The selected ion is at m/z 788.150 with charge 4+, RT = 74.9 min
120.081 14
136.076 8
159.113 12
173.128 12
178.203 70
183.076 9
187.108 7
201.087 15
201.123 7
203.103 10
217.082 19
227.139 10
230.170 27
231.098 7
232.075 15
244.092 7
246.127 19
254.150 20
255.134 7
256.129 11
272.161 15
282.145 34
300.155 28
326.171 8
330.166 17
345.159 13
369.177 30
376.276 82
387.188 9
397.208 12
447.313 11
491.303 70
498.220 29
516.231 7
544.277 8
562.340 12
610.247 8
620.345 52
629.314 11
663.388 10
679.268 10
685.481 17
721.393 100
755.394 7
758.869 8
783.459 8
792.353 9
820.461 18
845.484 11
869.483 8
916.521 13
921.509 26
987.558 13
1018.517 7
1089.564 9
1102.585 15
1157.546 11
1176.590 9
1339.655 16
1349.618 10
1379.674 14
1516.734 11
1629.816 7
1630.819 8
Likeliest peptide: (ac)-ASVSELAC(cam)IYSALILHDDEVTVTEDK(tmt)
Confidence in the match: 99%
PTMs: acetylation on the N-terminus, carbamidomethylation on C8 and a TMT 6/10/11-plex tag on K26
Elemental formula: C134[13C]4H222N31[15N]O49S
Explained intensity: 65%
Bond coverage: 14 of 25
From protein: Large ribosomal subunit protein P1 (Rplp1, P47955)
Protein positions: 2-27
Organism: Mus musculus
Precursor neutral mass: 3148.571 Da
Explained peaks:
| m/z | ion |
|---|---|
| 136.076 | imm Y |
| 159.113 | internal-SV-CO |
| 173.128 | internal-VT-CO |
| 183.076 | b2-H2O |
| 187.108 | internal-SV |
| 201.087 | b2 |
| 201.123 | internal-VT |
| 203.103 | internal-TE-CO |
| 217.082 | internal-SE |
| 230.170 | cleaved tag |
| 231.098 | internal-TE |
| 232.075 | internal-AC(cam) |
| 272.161 | a3 |
| 282.145 | b3-H2O |
| 300.155 | b3 |
| 330.166 | internal-SEL |
| 345.159 | internal-LAC(cam) |
| 369.177 | b4-H2O |
| 376.276 | y1 |
| 387.188 | b4 |
| 491.303 | y2 |
| 498.220 | b5-H2O |
| 516.231 | b5 |
| 620.345 | y3 |
| 629.314 | b6 |
| 721.393 | y4 |
| 758.869 | y11++ |
| 820.461 | y5 |
| 921.509 | y6 |
| 1379.674 | y10 |
| 1516.734 | y11 |
| 1629.816 | y12 |
| 1630.819 | y12 M+1 |

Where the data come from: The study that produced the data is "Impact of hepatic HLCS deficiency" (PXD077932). Sample species: Mus musculus. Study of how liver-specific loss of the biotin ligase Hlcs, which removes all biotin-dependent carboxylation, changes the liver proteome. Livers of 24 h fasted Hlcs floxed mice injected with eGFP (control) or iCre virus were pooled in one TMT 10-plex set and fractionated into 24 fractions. Conditions of this sample: run type: fraction series; material: liver; genotype: Hlcs floxed; time: 24 h fasted; tmt mix: eGFP-injected control and iCre-injected Hlcs liver knockout; fraction: 1. The protein sample was treated with trypsin for digestion. Instrument: Orbitrap Fusion Lumos (fragmentation by HCD).